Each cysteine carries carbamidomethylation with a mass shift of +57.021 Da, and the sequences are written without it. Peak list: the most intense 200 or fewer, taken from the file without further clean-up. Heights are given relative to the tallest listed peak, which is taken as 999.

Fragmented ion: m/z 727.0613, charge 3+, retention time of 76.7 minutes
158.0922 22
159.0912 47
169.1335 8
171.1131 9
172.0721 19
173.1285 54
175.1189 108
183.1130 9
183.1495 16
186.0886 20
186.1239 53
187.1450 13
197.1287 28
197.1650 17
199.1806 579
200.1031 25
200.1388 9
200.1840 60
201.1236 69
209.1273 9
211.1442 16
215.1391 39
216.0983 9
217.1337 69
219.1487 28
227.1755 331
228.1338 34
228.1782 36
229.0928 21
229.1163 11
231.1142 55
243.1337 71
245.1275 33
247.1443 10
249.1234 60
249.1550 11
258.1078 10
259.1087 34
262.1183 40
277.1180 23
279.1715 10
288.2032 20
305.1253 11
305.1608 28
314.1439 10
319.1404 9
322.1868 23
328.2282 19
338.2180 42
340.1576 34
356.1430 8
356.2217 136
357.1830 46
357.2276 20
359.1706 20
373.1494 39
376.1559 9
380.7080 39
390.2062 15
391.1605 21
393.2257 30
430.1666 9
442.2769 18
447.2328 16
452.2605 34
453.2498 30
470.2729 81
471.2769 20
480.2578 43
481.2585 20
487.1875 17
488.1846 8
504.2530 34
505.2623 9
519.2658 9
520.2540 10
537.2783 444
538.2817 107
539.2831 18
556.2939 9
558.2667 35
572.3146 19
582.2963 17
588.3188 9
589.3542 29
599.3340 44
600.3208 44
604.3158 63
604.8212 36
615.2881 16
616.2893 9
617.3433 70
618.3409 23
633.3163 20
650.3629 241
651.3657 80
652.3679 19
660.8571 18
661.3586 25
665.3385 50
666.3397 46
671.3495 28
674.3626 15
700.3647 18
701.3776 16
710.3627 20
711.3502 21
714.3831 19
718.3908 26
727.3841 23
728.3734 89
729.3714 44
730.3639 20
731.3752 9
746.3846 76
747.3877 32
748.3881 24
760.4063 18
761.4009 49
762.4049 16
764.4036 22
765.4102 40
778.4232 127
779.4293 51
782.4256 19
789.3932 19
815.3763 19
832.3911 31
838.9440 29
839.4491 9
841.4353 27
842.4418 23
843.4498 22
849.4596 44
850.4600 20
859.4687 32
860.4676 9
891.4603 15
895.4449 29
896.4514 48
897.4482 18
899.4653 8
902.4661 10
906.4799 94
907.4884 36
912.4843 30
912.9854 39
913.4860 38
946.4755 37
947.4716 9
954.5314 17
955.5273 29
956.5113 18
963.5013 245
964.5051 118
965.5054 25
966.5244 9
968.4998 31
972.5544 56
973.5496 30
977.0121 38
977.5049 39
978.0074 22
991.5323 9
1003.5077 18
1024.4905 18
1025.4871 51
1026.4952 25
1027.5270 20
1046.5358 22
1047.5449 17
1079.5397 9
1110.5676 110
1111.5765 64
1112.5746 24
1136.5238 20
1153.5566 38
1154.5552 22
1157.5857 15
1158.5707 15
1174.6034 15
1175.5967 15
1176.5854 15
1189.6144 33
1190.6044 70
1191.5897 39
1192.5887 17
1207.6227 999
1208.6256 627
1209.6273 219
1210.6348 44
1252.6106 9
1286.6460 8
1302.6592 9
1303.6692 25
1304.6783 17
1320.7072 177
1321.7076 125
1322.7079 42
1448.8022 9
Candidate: LLEFNGGKLPFGGAQIGSAFR (confident)
PTMs: none; Share of listed intensity explained: 73%; Neutral mass: 2178.162 Da; Order not fixed by the main ion series: N5-G7
Assignments: y12 at 1207.6227, y12 13C at 1208.6256, a2 at 199.1806, y5 at 537.2783, b2 at 227.1755, y10 at 963.5013, y6 at 650.3629, y12 13C2 at 1209.6273, y13 at 1320.7072, b3 at 356.2217, y7 at 778.4232, y13 13C at 1321.7076, y10 13C at 964.5051, y11 at 1110.5676, y1 at 175.1189, y5 13C at 538.2817, y9 at 906.4799, y6 13C at 651.3657, internal LE at 243.1337, y12-NH3 at 1190.6044, internal PF-CO at 217.1337, y11 13C at 1111.5765, y12(2+) at 604.3158, a2 13C at 200.1840, internal EF-CO at 249.1234, b9 at 972.5544, internal GK at 186.1239, y7 13C at 779.4293, y7-NH3 at 761.4009, y8 at 849.4596, y12 13C3 at 1210.6348, y4 at 480.2578, y13 13C2 at 1322.7079, internal FN at 262.1183, b15(2+) at 765.4102, y7-H2O(2+) at 380.7080, internal LE-CO at 215.1391, internal EFN-H2O at 373.1494, y18(2+) 13C at 912.9854, y19(2+) at 977.0121, y18(2+) 13C2 at 913.4860, y10-NH3 at 946.4755, y12(2+) 13C at 604.8212, y9 13C at 907.4884, b2 13C at 228.1782, internal PFGGAQ at 558.2667, internal EF-H2O at 259.1087, internal PF at 245.1275, y12-H2O at 1189.6144, b8 at 859.4687, y19-NH3(2+) at 968.4998, y3 at 393.2257, y18(2+) at 912.4843, b9 13C at 973.5496, b9-NH3 at 955.5273, y17(2+) at 838.9440, y2-NH3 at 305.1608, internal AQ at 200.1031, y10 13C2 at 965.5054, y13-NH3 at 1303.6692, y13(2+) 13C at 661.3586, y11 13C2 at 1112.5746, internal EF at 277.1180, y2 at 322.1868, y1-NH3 at 158.0922, internal NGG at 229.0928, internal EFN at 391.1605, b3 13C at 357.2276, internal PFGG at 359.1706, y8 13C at 850.4600, internal GGA at 186.0886, y4 13C at 481.2585, internal NG at 172.0721, y6 13C2 at 652.3679, y5 13C2 at 539.2831, y7-H2O at 760.4063, y13(2+) at 660.8571, y13-NH3 13C at 1304.6783, internal LP-CO at 183.1495, y7-NH3 13C at 762.4049, b14(2+) at 701.3776, internal LP at 211.1442, y5-NH3 at 520.2540, internal GGAQ at 314.1439, y17(2+) 13C at 839.4491, y5-H2O at 519.2658, internal FNG at 319.1404, internal IG at 171.1131, b8 13C at 860.4676, y10-NH3 13C at 947.4716, y14 at 1448.8022, internal GSA at 216.0983

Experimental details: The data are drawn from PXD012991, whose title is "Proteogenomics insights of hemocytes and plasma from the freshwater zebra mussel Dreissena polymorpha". Material from Dreissena polymorpha was analysed. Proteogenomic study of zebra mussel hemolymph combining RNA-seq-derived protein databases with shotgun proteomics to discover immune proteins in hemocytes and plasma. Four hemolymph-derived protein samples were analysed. Digestion enzyme: trypsin. The data come from Q Exactive.